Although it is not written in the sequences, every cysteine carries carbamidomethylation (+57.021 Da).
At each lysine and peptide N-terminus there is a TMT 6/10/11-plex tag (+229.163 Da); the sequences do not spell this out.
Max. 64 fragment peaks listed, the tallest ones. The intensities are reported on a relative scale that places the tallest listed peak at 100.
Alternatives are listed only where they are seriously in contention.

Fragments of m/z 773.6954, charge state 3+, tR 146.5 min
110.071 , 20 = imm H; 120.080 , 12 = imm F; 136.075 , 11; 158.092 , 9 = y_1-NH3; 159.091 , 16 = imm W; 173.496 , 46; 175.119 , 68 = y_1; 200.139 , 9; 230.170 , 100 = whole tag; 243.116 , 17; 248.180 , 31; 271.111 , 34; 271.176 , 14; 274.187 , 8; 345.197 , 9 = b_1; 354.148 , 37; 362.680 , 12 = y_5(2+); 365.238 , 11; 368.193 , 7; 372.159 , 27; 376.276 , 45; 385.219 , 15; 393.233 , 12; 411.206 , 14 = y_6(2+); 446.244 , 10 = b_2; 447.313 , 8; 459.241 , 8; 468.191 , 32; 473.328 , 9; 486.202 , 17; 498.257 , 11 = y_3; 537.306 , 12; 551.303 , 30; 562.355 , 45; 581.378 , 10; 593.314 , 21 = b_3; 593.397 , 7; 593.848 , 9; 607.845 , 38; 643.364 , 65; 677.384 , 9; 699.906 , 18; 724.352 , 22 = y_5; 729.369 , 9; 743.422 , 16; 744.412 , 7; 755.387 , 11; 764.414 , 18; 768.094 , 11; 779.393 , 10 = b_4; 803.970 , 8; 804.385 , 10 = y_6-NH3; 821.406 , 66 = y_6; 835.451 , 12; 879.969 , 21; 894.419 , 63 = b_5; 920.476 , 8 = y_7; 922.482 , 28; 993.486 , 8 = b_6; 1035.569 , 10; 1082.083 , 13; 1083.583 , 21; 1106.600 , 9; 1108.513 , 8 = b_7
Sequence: DTFWDVDGSM[Oxidation]VPPEWHR
Posterior probability: 99%
Competing matches: none
Modified residues: oxidation on M10; Theoretical neutral mass: 2318.0629 Da; Precursor error: +0.6 ppm; Share of listed intensity explained: 37%; Backbone bonds with an ion: 12 of 16; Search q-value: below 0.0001; Neutral mass: 2318.064 Da; Residues whose order the peaks leave open: G8-M10, P13-E14, W15-H16

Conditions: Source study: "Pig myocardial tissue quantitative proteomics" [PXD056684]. Sample organism: Sus scrofa domesticus. Sample details: strain: Large White; material: myocardial tissue. Enzymatic digestion was performed using trypsin. Acquisition details: instrument Orbitrap Fusion, fragmentation HCD.